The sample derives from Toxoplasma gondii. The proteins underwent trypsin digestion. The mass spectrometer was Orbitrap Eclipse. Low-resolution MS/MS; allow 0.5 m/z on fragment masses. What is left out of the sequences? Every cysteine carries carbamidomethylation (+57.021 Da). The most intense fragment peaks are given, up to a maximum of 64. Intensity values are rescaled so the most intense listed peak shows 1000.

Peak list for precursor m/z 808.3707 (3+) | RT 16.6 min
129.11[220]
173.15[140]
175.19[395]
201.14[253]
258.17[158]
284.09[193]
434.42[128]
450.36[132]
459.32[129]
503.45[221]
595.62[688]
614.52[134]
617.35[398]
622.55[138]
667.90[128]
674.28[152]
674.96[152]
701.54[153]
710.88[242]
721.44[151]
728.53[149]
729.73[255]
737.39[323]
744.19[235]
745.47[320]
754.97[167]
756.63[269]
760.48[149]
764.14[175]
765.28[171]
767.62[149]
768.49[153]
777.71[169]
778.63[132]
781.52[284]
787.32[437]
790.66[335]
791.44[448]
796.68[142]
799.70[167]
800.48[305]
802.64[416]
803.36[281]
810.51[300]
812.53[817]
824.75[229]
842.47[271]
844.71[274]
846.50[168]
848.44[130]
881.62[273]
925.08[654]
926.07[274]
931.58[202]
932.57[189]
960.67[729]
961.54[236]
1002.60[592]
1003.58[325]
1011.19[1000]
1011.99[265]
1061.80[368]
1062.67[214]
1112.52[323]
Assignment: EATTTASDAEHEGFKGEETKER - high
Chemical formula: C99H155N29O42
Monoisotopic mass: 2422.0884 Da
Error: +0.8 ppm
Bonds covered: 8 of 21
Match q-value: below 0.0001
From protein: Uncharacterized protein (TGME49_295650, A0A125YFC5)
Location: 151-172
Precursor neutral mass: 2422.090 Da
Residues whose order the peaks leave open: E1-A2, S7-E12, G13-G16, E17-E21
Peak annotations: 173.15 [a2], 175.19 [y1], 201.14 [b2], 284.09 [b3-H2O], 617.35 [y16+++], 622.55 [b12++], 791.44 [y6], 802.64 [precursor-H2O+++], 848.44 [y7 or b9], 881.62 [y15++ or b17++], 925.08 [y16++], 960.67 [y17++], 1011.19 [y18++], 1061.80 [y19++]